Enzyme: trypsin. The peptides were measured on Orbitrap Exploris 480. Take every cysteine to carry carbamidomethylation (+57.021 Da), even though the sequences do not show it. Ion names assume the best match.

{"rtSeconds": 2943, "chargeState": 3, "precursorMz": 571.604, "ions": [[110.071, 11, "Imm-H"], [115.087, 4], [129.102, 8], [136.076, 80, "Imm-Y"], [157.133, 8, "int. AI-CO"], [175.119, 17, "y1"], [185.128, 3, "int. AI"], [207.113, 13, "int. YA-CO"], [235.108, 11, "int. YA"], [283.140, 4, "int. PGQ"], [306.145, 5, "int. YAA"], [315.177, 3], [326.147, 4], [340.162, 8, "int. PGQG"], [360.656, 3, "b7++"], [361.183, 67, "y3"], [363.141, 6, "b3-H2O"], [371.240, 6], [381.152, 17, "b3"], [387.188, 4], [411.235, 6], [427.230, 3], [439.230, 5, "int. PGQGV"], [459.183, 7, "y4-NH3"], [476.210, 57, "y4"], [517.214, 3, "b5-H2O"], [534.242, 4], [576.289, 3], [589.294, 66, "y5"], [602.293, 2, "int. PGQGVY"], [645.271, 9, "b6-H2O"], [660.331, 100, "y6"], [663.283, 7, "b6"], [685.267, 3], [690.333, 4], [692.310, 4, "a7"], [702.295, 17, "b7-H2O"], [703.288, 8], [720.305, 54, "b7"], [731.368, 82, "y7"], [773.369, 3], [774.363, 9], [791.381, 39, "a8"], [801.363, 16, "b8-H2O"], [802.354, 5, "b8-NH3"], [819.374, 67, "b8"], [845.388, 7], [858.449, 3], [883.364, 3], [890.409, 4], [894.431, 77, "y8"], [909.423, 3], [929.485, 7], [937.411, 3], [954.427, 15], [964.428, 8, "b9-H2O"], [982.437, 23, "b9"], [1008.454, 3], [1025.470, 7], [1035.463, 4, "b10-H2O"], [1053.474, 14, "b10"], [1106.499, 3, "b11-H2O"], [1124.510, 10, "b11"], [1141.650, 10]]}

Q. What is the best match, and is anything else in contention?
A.
- ENHPGQGVYAAIDGER	0.99

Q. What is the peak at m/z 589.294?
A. The m/z 589.294 peak is y5, meaning the last 5 residues (IDGER), charge 1+.

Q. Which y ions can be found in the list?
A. y1, y3, y4, y5, y6, y7 and y8.